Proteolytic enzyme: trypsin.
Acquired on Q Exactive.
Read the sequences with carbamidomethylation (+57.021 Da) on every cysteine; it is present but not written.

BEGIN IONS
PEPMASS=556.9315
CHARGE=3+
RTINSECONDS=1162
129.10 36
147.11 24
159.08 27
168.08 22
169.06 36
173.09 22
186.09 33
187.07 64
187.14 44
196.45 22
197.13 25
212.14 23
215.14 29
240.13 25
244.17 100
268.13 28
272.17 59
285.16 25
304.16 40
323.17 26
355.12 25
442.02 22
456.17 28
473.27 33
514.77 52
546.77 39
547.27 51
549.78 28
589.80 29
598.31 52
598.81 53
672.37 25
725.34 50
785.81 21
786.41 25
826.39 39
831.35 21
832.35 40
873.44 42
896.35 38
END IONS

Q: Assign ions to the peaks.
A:
147.11 → y1
244.17 → y2
473.27 → y4
672.37 → y6
786.41 → y7
873.44 → y8
549.78 → y10²⁺
598.31 → y11²⁺
187.07 → b2
129.10 → y1-H2O
589.80 → y11-NH3²⁺
169.06 → b2-H2O
355.12 → b4-H2O
456.17 → b5-H2O
159.08 → a2
323.17 → internal-PPQ
598.81 → y11²⁺ 13C

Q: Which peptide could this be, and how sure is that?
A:
  EGGETPPQSNAQTQPK	99%

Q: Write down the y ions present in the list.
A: y1, y2, y4, y6, y7, y8, y10 and y11.

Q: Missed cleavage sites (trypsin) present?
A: None were missed.